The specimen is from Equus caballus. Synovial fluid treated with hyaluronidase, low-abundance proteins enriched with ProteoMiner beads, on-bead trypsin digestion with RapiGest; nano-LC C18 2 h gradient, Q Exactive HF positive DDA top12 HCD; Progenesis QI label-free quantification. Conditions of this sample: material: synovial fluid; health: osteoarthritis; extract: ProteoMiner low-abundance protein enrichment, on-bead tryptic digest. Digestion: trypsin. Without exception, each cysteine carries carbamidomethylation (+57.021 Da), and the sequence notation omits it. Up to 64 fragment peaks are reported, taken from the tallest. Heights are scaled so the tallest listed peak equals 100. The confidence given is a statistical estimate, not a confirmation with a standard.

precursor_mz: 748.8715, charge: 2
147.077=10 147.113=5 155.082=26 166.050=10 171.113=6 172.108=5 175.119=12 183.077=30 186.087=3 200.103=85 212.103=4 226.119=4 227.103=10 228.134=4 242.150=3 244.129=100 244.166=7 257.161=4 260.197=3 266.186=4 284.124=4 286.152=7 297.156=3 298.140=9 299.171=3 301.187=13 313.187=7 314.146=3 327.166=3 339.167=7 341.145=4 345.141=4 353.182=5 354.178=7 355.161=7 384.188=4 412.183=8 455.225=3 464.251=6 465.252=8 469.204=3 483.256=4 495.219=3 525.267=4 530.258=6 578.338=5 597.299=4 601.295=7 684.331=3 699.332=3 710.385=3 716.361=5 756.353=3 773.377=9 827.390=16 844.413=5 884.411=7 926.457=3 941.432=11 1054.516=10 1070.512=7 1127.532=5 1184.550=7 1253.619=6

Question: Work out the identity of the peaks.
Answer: {"147.077": "y2+", "155.082": "int. GP", "171.113": "int. LG", "172.108": "a2+", "183.077": "b2-NH3+", "200.103": "b2+", "212.103": "int. GGP", "226.119": "y3-H2O+", "227.103": "int. PE", "228.134": "int. LGG", "242.150": "int. QL", "244.129": "y3+", "257.161": "int. AGK", "284.124": "int. GPE", "298.140": "int. PEA", "299.171": "int. QLG", "313.187": "b3+", "341.145": "int. GGPE", "345.141": "int. SEQ", "353.182": "b4-NH3+", "354.178": "y4-H2O+", "355.161": "y4-NH3+", "412.183": "int. EQPG", "483.256": "int. PEAGK", "699.332": "y7-NH3+", "716.361": "y7+", "756.353": "y8-NH3+", "773.377": "y8+", "827.390": "y9-NH3+", "844.413": "y9+", "1070.512": "y11+", "1127.532": "y12+", "1184.550": "y13+", "1253.619": "b13+"}

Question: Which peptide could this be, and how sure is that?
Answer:
#1 AQLGGPEAGKSEQPGA, probability 0.99